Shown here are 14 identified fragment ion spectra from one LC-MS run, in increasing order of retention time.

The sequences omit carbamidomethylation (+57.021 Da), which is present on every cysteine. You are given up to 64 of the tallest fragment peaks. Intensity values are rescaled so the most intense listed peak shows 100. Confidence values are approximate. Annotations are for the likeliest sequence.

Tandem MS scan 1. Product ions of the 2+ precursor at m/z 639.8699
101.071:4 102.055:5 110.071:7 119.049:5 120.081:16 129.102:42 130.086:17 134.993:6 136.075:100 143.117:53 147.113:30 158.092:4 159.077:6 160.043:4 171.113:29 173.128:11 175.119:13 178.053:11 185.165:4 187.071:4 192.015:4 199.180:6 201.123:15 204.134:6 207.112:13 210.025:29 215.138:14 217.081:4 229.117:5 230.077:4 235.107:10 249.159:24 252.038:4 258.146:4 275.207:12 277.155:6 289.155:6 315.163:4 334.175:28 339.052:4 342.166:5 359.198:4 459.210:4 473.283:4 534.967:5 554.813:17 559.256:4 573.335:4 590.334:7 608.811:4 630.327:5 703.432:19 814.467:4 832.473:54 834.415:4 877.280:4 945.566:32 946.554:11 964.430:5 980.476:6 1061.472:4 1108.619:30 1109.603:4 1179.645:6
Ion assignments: 136.075 is imm(Y), 832.473 is y7, 143.117 is a2, 129.102 is y1-H2O, 945.566 is y8, 1108.619 is y9, 147.113 is y1, 171.113 is b2, 334.175 is b3, 249.159 is YL-CO internal, 703.432 is y6, 130.086 is y1-NH3, 554.813 is y9++, 207.112 is AY-CO internal, 275.207 is y2, 235.107 is AY internal, 590.334 is y10++, 1179.645 is y10, 277.155 is YL internal, 102.055 is imm(E), 217.081 is ES internal, 459.210 is LESE internal, 473.283 is y8++, 814.467 is y7-H2O
Best candidate: VAYLESEIVKK, 99%
Organism: Dictyostelium discoideum

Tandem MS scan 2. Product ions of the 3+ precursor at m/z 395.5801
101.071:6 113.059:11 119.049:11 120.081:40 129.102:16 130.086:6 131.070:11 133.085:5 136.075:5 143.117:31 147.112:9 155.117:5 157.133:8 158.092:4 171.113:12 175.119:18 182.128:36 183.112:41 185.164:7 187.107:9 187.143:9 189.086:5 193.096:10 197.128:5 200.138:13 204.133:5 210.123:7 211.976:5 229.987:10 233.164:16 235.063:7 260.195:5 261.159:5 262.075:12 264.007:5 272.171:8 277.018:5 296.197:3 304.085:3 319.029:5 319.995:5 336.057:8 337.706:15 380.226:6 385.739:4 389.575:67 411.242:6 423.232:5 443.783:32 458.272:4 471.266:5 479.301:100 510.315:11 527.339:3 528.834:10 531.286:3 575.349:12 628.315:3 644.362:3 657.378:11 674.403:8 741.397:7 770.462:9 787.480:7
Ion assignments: 479.301 is y8++, 389.575 is p-H2O+++, 120.081 is imm(F), 443.783 is y7++, 143.117 is VA-CO internal, 175.119 is y1, 233.164 is LF-CO internal, 337.706 is y5++, 200.138 is a2, 171.113 is VA internal, 510.315 is y4-NH3, 657.378 is y5-NH3, 528.834 is y9++, 770.462 is y6-NH3, 272.171 is y2, 674.403 is y5, 210.123 is b2-H2O, 380.226 is b4-H2O, 101.071 is a1, 411.242 is y3-NH3, 261.159 is LF internal, 158.092 is y1-NH3, 385.739 is y6-NH3++, 527.339 is y4
Best candidate: QVAVLFVRPR, 99%
Organism: Dictyostelium discoideum

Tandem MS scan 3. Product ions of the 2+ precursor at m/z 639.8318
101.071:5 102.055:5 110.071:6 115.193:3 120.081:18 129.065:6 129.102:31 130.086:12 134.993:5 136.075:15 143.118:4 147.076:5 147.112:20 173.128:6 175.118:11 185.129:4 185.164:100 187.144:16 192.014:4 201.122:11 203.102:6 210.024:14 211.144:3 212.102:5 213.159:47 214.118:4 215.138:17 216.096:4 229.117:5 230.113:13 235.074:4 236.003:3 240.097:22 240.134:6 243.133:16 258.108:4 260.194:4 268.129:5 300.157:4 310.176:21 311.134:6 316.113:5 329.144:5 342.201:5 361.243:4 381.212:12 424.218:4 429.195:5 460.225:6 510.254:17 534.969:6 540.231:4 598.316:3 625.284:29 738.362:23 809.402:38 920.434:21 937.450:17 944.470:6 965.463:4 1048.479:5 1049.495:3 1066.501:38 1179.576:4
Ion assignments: 185.164 is a2, 213.159 is b2, 809.402 is y7, 1066.501 is y9, 129.102 is y1-H2O, 625.284 is y5, 738.362 is y6, 240.097 is EQ-H2O internal, 920.434 is y8-NH3, 310.176 is y2, 147.112 is y1, 937.450 is y8, 510.254 is y4, 215.138 is LE-CO internal, 243.133 is LE internal, 136.075 is imm(Y), 230.113 is EQ-CO internal, 381.212 is y3, 130.086 is y1-NH3, 201.122 is ID-CO internal, 311.134 is EQA-H2O internal, 460.225 is y8-H2O++, 101.071 is imm(Q), 342.201 is b3, 316.113 is DEA internal, 329.144 is EQA internal, 229.117 is ID internal, 102.055 is imm(E), 429.195 is AIDE internal, 1179.576 is y10, 300.157 is AID internal, 185.129 is AI internal, 258.108 is EQ internal
Best candidate: VLEQAIDEAYK, 99%
Organism: Dictyostelium discoideum

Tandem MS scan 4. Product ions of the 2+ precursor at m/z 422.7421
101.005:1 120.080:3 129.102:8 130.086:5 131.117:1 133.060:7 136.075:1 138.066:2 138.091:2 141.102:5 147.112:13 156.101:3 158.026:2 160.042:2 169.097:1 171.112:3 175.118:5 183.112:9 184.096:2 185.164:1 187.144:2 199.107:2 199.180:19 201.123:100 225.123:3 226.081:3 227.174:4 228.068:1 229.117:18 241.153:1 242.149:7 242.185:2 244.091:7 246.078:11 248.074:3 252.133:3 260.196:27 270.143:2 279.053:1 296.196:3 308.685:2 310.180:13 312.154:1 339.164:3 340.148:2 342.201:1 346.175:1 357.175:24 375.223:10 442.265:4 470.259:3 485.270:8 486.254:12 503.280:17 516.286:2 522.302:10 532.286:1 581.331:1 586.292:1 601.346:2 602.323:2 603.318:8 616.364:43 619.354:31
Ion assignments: 201.123 is a2, 616.364 is y5, 260.196 is y2, 357.175 is IQD internal, 199.180 is LI-CO internal, 229.117 is b2, 503.280 is y4, 147.112 is y1, 486.254 is y4-NH3, 375.223 is y3, 129.102 is y1-H2O, 485.270 is y4-H2O, 242.149 is IQ internal, 244.091 is QD internal, 130.086 is y1-NH3, 442.265 is a4, 227.174 is LI internal, 470.259 is b4, 242.185 is y2-H2O, 308.685 is y5++, 342.201 is b3
Best candidate: DLIQDIK, 95%
Organism: Dictyostelium discoideum

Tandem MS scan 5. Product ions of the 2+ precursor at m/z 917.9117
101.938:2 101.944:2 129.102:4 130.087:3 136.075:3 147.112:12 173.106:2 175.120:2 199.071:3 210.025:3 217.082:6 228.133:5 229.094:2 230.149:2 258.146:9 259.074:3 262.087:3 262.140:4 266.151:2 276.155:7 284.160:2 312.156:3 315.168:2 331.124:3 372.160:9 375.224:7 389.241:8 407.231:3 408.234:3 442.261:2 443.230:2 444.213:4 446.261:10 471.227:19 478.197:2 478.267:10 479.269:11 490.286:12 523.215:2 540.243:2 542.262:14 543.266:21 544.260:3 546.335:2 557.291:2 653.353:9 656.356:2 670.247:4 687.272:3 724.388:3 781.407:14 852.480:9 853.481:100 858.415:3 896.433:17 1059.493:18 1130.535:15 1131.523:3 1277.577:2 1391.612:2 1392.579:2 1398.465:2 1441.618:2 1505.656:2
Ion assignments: 1059.493 is y9, 896.433 is y8, 1130.535 is y10, 781.407 is y7, 490.286 is y4, 147.112 is y1, 258.146 is y2-H2O, 653.353 is y5, 389.241 is y3, 276.155 is y2, 217.082 is b2, 129.102 is y1-H2O, 444.213 is b4, 130.087 is y1-NH3, 687.272 is b6-H2O, 199.071 is b2-H2O, 312.156 is b3-H2O, 136.075 is imm(Y), 724.388 is y6, 1277.577 is y11, 1391.612 is y12, 1505.656 is y13, 540.243 is b5-H2O, 315.168 is SIN internal
Best candidate: ESINNM(ox)AYDGAYTLEK, 99%
Organism: Dictyostelium discoideum

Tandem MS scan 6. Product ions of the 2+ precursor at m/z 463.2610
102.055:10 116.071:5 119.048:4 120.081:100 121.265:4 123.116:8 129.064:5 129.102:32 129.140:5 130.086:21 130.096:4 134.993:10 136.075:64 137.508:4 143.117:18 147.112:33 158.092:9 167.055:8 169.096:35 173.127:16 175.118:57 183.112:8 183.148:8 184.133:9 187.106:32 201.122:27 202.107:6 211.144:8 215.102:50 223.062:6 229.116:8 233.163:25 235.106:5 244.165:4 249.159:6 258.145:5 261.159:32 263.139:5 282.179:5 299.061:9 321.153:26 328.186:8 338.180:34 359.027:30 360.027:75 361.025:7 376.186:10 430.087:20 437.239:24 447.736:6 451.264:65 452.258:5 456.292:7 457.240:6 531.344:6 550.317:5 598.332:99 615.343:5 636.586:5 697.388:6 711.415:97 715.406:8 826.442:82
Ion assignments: 120.081 is imm(F), 598.332 is y4, 711.415 is y5, 826.442 is y6, 451.264 is y3, 136.075 is imm(Y), 175.118 is y1, 215.102 is b2, 338.180 is y2, 187.106 is a2, 261.159 is LF internal, 201.122 is DL-CO internal, 321.153 is y2-NH3, 233.163 is LF-CO internal, 376.186 is DLF internal, 158.092 is y1-NH3, 229.116 is DL internal, 328.186 is b3, 457.240 is b4-H2O
Best candidate: VDLFIYR, 99%
Organism: Dictyostelium discoideum

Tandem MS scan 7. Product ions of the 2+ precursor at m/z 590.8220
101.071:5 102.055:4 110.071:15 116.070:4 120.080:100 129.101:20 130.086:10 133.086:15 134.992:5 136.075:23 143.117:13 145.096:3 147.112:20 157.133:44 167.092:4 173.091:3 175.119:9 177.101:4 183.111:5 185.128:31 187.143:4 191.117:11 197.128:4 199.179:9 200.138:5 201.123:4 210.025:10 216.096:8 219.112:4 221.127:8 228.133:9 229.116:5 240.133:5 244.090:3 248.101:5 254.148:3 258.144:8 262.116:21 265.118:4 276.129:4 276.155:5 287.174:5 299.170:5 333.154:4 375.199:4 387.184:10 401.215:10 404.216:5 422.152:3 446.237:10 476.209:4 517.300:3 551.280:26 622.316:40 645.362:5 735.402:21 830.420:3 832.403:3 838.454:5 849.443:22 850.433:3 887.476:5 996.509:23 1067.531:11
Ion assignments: 120.080 is imm(F), 157.133 is a2, 622.316 is y5, 185.128 is b2, 551.280 is y4, 996.509 is y8, 849.443 is y7, 735.402 is y6, 262.116 is FN internal, 129.101 is y1-H2O, 147.112 is y1, 191.117 is AF-CO internal, 387.184 is y3-NH3, 130.086 is y1-NH3, 446.237 is b4, 228.133 is NL internal, 258.144 is y2-H2O, 887.476 is b8-H2O, 101.071 is imm(Q), 299.170 is NLA internal, 276.155 is y2, 404.216 is y3, 200.138 is NL-CO internal, 333.154 is AFN internal, 102.055 is imm(E), 375.199 is FNL internal, 476.209 is AFQE internal, 219.112 is AF internal
Best candidate: LAFNLAFQEK, 99%
Organism: Dictyostelium discoideum

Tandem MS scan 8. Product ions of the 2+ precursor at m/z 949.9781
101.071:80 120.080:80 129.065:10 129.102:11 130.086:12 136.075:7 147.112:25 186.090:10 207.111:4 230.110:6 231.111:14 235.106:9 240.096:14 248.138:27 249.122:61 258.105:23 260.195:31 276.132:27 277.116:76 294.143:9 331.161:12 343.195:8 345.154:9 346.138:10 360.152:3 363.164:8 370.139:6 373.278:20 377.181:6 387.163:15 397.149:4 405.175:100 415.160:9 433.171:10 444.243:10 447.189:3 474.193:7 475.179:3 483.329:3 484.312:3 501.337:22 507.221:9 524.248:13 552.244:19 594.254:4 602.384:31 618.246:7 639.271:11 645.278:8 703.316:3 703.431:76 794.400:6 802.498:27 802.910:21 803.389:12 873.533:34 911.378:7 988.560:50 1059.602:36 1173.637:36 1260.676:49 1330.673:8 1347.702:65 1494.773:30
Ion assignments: 405.175 is b3, 120.080 is imm(F), 101.071 is imm(Q), 703.431 is y6, 277.116 is b2, 1347.702 is y13, 249.122 is a2, 988.560 is y9, 1260.676 is y12, 1059.602 is y10, 1173.637 is y11, 873.533 is y8, 602.384 is y5, 260.195 is y2, 1494.773 is y14, 248.138 is QF-CO internal, 802.498 is y7, 276.132 is QF internal, 147.112 is y1, 258.105 is EQ internal, 501.337 is y4, 802.910 is y15-H2O++, 373.278 is y3, 552.244 is b4, 387.163 is b3-H2O, 240.096 is EQ-H2O internal, 524.248 is a4, 331.161 is TTQ internal, 130.086 is y1-NH3, 639.271 is b5, 129.102 is y1-H2O, 444.243 is TTQI internal, 345.154 is QFS-H2O internal, 235.106 is FS internal, 343.195 is TQI internal, 363.164 is QFS internal, 1330.673 is y13-NH3, 911.378 is b8, 377.181 is a3, 230.110 is TQ internal, 207.111 is FS-CO internal, 483.329 is y4-H2O, 484.312 is y4-NH3
Best candidate: FEQFSSNADAVTTQILK, 99%
Organism: Dictyostelium discoideum

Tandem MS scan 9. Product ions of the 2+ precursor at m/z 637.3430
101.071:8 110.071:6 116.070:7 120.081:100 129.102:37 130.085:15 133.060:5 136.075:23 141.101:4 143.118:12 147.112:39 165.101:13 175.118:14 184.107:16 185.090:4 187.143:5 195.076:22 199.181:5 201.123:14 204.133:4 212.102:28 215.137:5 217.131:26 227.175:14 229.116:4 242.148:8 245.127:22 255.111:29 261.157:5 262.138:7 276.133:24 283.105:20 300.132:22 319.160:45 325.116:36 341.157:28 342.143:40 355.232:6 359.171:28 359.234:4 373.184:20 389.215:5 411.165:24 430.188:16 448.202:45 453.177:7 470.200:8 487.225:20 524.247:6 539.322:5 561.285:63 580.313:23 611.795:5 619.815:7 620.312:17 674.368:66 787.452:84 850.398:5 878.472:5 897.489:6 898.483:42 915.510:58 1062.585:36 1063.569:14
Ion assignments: 120.081 is imm(F), 787.452 is y7, 674.368 is y6, 561.285 is y5, 915.510 is y8, 319.160 is y3, 448.202 is y4, 898.483 is y8-NH3, 342.143 is b3-NH3, 147.112 is y1, 129.102 is y1-H2O, 1062.585 is y9, 359.171 is b3, 341.157 is b3-H2O, 212.102 is b2, 217.131 is PF-CO internal, 276.133 is FQ internal, 580.313 is y10++, 245.127 is PF internal, 195.076 is b2-NH3, 487.225 is b4, 373.184 is PFQ internal, 184.107 is a2, 430.188 is y4-H2O, 130.085 is y1-NH3, 227.175 is LI internal, 242.148 is QL internal, 101.071 is imm(Q), 470.200 is b4-NH3, 262.138 is y2, 355.232 is QLI internal, 199.181 is LI-CO internal, 389.215 is FQL internal
Best candidate: NPFQLIIEGDK, 99%
Organism: Dictyostelium discoideum

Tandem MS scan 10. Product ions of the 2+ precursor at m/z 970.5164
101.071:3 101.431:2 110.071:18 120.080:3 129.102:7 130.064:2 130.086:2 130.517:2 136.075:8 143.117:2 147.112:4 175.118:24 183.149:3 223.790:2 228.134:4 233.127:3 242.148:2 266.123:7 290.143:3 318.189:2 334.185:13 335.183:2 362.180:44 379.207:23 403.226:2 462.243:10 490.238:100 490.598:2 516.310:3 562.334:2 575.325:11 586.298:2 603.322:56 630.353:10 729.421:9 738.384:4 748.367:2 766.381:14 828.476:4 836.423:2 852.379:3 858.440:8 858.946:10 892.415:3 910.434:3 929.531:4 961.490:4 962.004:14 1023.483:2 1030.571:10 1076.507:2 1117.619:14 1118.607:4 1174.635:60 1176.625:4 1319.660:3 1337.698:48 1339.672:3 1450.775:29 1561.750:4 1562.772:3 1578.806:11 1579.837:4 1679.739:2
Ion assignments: 490.238 is b4, 1174.635 is y11, 603.322 is b5, 1337.698 is y12, 362.180 is b3, 1450.775 is y13, 175.118 is y1, 379.207 is LHQ internal, 110.071 is imm(H), 962.004 is p-NH3++, 1117.619 is y10, 766.381 is b6, 334.185 is a3, 575.325 is a5, 1030.571 is y9, 630.353 is y5, 858.946 is y15++ M+1, 462.243 is a4, 729.421 is y6, 136.075 is imm(Y), 858.440 is y15++, 266.123 is HQ internal, 828.476 is y7, 929.531 is y8, 738.384 is a6, 228.134 is NL internal, 961.490 is p-H2O++, 892.415 is b8-H2O, 101.071 is imm(Q), 910.434 is b8, 290.143 is y2, 516.310 is y4, 586.298 is b5-NH3, 403.226 is y3, 748.367 is b6-H2O, 242.148 is QL internal
Best candidate: (pyro)-QLHQLYGSTTVVNLIDR, 99%
Organism: Dictyostelium discoideum

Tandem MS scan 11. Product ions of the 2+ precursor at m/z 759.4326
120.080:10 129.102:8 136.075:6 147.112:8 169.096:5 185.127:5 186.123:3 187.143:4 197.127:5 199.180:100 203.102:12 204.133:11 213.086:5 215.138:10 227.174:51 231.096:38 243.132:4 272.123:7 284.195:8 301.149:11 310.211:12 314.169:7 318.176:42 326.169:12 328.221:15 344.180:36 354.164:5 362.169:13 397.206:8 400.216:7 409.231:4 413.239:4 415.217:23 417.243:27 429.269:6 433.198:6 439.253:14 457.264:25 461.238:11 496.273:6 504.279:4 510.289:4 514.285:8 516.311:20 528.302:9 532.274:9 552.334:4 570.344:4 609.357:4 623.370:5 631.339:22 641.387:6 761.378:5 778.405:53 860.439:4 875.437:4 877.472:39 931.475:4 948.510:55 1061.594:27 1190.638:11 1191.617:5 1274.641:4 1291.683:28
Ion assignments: 199.180 is a2, 948.510 is y9, 778.405 is y7, 227.174 is b2, 318.176 is y3, 877.472 is y8, 231.096 is TE internal, 344.180 is ITE internal, 1291.683 is y12, 417.243 is y4, 1061.594 is y10, 457.264 is b4, 415.217 is TELA internal, 631.339 is y6, 516.311 is y5, 328.221 is b3, 439.253 is b4-H2O, 362.169 is VFD internal, 310.211 is b3-H2O, 203.102 is TE-CO internal, 326.169 is ITE-H2O internal, 204.133 is y2, 1190.638 is y11, 301.149 is y3-NH3, 461.238 is VFDV internal, 215.138 is IT internal, 120.080 is imm(F), 147.112 is y1, 284.195 is LAV internal, 129.102 is y1-H2O, 400.216 is y4-NH3, 314.169 is ELA internal, 429.269 is a4, 641.387 is b6, 213.086 is TE-H2O internal, 185.127 is LA internal, 197.127 is IT-H2O internal, 623.370 is b6-H2O, 761.378 is y7-NH3, 931.475 is y9-NH3, 552.334 is b5-H2O, 860.439 is y8-NH3, 243.132 is EL internal, 413.239 is ELAV internal, 570.344 is b5, 187.143 is IT-CO internal, 186.123 is y2-H2O
Best candidate: IITELAVFDVVNGK, 99%
Organism: Dictyostelium discoideum

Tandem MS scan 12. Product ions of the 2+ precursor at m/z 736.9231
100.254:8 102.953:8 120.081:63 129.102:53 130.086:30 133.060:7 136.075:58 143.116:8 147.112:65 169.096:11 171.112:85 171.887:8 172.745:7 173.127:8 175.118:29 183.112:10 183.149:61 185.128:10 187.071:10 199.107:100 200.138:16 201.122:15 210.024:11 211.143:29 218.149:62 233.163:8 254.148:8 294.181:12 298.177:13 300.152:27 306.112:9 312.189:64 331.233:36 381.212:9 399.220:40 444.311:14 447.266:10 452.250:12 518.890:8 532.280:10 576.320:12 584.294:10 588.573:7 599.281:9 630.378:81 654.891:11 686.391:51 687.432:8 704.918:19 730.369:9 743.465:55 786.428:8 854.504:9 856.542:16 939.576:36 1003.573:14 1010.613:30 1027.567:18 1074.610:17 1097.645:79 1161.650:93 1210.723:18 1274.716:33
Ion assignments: 199.107 is b2, 1161.650 is y11, 171.112 is a2, 630.378 is y6, 1097.645 is y11-CH4SO, 147.112 is y1, 312.189 is b3, 218.149 is y2, 183.149 is PI-CO internal, 743.465 is y7, 129.102 is y1-H2O, 686.391 is y13++, 399.220 is b4, 331.233 is y3, 939.576 is y9-CH4SO, 1274.716 is y12, 1010.613 is y10-CH4SO, 130.086 is y1-NH3, 211.143 is PI internal, 300.152 is LGE internal, 704.918 is p-CH4SO++, 1210.723 is y12-CH4SO, 1074.610 is y10, 856.542 is y8, 200.138 is y2-H2O, 201.122 is y2-NH3, 1003.573 is y9, 444.311 is y4, 294.181 is b3-H2O, 452.250 is b5-H2O, 185.128 is LA internal, 187.071 is GE internal, 730.369 is b7, 306.112 is SAM(ox) internal, 599.281 is b6-H2O, 381.212 is b4-H2O
Best candidate: TPISAM(ox)LLGELLAK, 99%
Organism: Dictyostelium discoideum

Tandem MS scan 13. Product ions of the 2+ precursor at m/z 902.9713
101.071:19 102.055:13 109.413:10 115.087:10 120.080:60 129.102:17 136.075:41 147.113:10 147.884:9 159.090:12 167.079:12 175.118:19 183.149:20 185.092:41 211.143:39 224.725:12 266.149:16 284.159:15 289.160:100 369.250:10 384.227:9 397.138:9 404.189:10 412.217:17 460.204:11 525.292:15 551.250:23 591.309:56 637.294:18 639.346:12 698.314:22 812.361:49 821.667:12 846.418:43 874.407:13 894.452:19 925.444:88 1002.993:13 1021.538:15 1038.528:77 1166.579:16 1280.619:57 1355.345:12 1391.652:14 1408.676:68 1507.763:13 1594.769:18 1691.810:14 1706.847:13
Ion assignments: 289.160 is y2, 925.444 is y7, 1038.528 is y8, 1408.676 is y11, 120.080 is imm(F), 1280.619 is y10, 812.361 is y6, 846.418 is y14++, 185.092 is PS internal, 211.143 is b2, 551.250 is y4, 698.314 is y5, 183.149 is a2, 175.118 is y1, 101.071 is imm(Q), 894.452 is p-NH3++, 1594.769 is y13, 412.217 is PSVQ internal, 266.149 is PSV-H2O internal, 1166.579 is y9, 284.159 is PSV internal, 525.292 is b5, 1391.652 is y11-NH3, 1691.810 is y14, 1507.763 is y12, 167.079 is PS-H2O internal, 639.346 is b6, 404.189 is y3
Best candidate: IPSVQNQLLNFFDNR, 99%
Organism: Dictyostelium discoideum

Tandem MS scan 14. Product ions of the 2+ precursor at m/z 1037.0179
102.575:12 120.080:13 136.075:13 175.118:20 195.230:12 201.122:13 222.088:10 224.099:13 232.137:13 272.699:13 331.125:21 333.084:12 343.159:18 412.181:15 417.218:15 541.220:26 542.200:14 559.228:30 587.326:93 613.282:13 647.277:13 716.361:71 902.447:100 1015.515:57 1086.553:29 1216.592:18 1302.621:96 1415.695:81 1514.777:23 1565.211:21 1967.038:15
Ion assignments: 902.447 is y8, 1302.621 is y12, 587.326 is y6, 1415.695 is y13, 716.361 is y7, 1015.515 is y9, 559.228 is b5, 1086.553 is y10, 541.220 is b5-H2O, 1514.777 is y14, 175.118 is y1, 343.159 is NEV internal, 412.181 is b4-H2O, 417.218 is y4, 542.200 is b5-NH3, 201.122 is a2, 232.137 is y2
Best candidate: EVSNEVLSEAIWEGLNAGR, 99%
Organism: Dictyostelium discoideum

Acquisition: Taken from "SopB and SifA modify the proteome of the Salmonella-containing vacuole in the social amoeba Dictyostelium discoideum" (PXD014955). The study's record names Dictyostelium discoideum and Salmonella enterica subsp. enterica serovar Typhimurium str. 14028S. Vacuole-enriched fractions run on NuPAGE 4-12% gel, each lane cut into 10 slices, reduced, alkylated, in-gel trypsin digestion, C18 desalting; nano-LC (EASY-nLC 1000, 15 cm C18, 30 min gradient) on Q Exactive Plus, DDA top-10 HCD. Sample details: fraction: gel slice 5. The proteins were cleaved with trypsin. Dissociation method: HCD.